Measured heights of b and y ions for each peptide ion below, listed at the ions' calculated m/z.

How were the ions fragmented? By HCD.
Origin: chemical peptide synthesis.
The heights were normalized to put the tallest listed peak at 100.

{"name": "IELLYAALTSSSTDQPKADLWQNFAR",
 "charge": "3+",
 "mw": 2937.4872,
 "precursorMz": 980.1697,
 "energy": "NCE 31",
 "mzs": [175.119, 243.134, 246.156, 356.218, 393.224, 469.302, 507.267, 632.365, 635.326, 673.354, 703.403, 737.383, 774.440, 794.897, 821.405, 845.421, 888.937, 932.453, 934.489, 945.496, 975.969, 1026.493, 1049.516, 1083.035, 1118.553, 1120.553, 1154.072, 1235.604, 1248.648, 1292.146, 1345.701, 1348.688, 1473.760, 1588.787, 1690.853, 1863.898],
 "intensities": [13, 100, 2, 78, 4, 10, 8, 3, 10, 7, 5, 4, 5, 2, 13, 6, 7, 16, 16, 2, 23, 39, 10, 28, 32, 15, 34, 32, 3, 11, 35, 7, 11, 4, 2, 3],
 "annotation": ["y1", "b2", "y2", "b3", "y3", "b4", "y4", "b5", "y5", "y11^2+", "b6", "y12^2+", "b7", "y13^2+", "y6", "y14^2+", "y15^2+", "y16^2+", "y7", "b18^2+", "y17^2+", "y18^2+", "y8", "y19^2+", "y20^2+", "y9", "y21^2+", "y22^2+", "y10", "y23^2+", "y11", "y24^2+", "y12", "y13", "b16", "y16"]}

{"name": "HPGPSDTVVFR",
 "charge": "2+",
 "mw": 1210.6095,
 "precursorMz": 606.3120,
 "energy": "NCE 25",
 "mzs": [175.119, 235.119, 292.140, 421.256, 460.745, 489.256, 520.324, 537.783, 591.252, 621.372, 736.399, 823.431, 890.437, 920.484, 977.505, 1037.505, 1074.558],
 "intensities": [2, 59, 2, 1, 8, 1, 1, 100, 1, 6, 1, 1, 1, 7, 56, 1, 10],
 "annotation": ["y1", "b2", "b3", "y3", "y8^2+", "y9^2+", "y4", "y10^2+", "b6", "y5", "y6", "y7", "b9", "y8", "y9", "b10", "y10"]}

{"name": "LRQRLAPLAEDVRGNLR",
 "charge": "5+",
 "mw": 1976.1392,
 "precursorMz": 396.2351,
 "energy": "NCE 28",
 "mzs": [175.119, 246.829, 277.680, 279.180, 288.203, 308.188, 334.222, 343.853, 357.722, 369.740, 415.236, 418.267, 459.267, 474.809, 479.757, 510.327, 515.275, 527.306, 571.817, 574.849],
 "intensities": [6, 2, 2, 3, 1, 4, 3, 1, 55, 100, 31, 11, 5, 49, 41, 17, 43, 1, 2, 1],
 "annotation": ["y1", "b6^3+", "b4^2+", "b7^3+", "y2", "y5^2+", "b5^2+", "y9^3+", "y6^2+", "b6^2+", "y7^2+", "b7^2+", "y4", "b8^2+", "y8^2+", "b9^2+", "y9^2+", "y14^3+", "y10^2+", "b10^2+"]}

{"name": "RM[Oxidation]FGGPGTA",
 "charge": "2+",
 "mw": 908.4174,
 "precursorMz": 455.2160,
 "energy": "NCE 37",
 "mzs": [191.103, 254.620, 283.131, 304.144, 331.658, 345.177, 360.168, 451.212, 508.234, 565.255, 719.329, 820.377],
 "intensities": [17, 5, 1, 3, 1, 4, 2, 4, 6, 100, 29, 1],
 "annotation": ["y2", "b4^2+", "b5^2+", "b2", "b6^2+", "y4", "b7^2+", "b3", "b4", "b5", "b7", "b8"]}